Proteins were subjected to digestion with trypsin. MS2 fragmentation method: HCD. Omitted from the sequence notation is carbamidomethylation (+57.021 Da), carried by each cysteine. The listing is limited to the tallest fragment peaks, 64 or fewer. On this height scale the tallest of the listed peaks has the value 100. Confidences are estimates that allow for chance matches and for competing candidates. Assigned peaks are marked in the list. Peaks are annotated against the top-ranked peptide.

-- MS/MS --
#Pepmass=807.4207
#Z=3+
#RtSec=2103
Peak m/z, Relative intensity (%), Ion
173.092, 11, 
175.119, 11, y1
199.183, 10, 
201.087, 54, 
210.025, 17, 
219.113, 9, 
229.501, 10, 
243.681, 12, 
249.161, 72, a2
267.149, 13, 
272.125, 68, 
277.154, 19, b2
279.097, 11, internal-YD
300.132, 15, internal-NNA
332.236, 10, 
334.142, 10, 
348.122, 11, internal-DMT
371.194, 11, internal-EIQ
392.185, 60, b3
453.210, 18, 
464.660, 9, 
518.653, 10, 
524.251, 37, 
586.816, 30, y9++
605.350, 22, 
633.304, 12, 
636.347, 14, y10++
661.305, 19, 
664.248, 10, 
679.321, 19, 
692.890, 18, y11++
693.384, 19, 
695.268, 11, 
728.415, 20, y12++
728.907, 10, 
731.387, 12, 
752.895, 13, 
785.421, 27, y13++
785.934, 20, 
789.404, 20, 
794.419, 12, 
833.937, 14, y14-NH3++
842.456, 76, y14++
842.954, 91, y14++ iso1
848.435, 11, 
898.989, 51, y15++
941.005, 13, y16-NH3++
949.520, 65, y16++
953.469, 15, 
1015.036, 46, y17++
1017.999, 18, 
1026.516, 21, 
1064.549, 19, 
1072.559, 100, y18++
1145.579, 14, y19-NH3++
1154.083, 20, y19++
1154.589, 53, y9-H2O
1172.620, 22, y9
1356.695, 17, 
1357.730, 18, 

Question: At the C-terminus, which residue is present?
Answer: R, arginine.

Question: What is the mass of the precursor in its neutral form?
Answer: It is 2419.240 Da, since (m/z − 1.00728) × 3 gives that value.

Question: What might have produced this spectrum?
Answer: IYDMTINNALVPEIQPYNRR (very high)